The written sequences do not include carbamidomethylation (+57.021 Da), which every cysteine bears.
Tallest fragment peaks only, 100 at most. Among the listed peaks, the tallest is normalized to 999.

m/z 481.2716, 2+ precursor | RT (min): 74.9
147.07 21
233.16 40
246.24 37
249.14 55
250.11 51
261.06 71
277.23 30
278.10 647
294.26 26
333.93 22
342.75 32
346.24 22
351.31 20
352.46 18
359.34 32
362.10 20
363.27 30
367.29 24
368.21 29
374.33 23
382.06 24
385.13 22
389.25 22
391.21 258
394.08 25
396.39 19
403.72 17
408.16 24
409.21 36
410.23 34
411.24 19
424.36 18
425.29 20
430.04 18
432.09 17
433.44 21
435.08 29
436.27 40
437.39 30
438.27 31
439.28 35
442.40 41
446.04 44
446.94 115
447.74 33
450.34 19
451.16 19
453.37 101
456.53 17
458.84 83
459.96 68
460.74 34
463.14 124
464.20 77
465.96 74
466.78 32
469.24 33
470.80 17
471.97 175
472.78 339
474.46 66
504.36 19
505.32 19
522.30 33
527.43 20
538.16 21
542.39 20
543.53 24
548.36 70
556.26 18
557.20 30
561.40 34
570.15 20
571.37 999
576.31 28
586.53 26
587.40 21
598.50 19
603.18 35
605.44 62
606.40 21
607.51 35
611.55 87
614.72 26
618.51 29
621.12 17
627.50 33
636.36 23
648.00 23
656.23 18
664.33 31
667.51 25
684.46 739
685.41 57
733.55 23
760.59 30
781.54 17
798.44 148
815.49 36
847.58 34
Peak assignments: 147.07 y(1) +K, 246.24 y(2) +V, 359.34 y(3) +L, 571.37 y(5) +PD, 684.46 y(6) +I, 798.44 y(7) +N, 278.10 b(2) +YN, 391.21 b(3) +I, 815.49 b(7), 261.06 b(2)-NH3, 363.27 a(3), 471.97 prec-H2O²⁺, 685.41 y(6) M+1
First choice: YNIPDLVK
Confidence in the match: firm
Competing matches: none close
Mods: none
Formula: C45H72N10O13
Monoisotopic mass: 960.5280 Da
Bond coverage: 6 of 7
Source protein: Uncharacterized protein (NWMN_2238, A0A0H3KA47)
Location: 127-134
Precursor neutral mass: 960.529 Da
Order not shown by the fragments: P4-D5

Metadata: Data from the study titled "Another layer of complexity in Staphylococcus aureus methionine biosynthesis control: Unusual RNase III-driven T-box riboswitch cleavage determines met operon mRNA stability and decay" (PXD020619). Species sampled: Staphylococcus aureus subsp. aureus str. Newman. Conditions of this sample: strain: Newman; material: cells; medium: chemically defined medium without methionine; treatment: methionine addition after methionine deprivation; dose: 10 mM methionine; time: 60 min after methionine addition; method: Orbitrap Elite, label-free. Digestion: trypsin. Ions fragmented via CID. Fragments were measured at unit resolution, so match them within 0.5 m/z.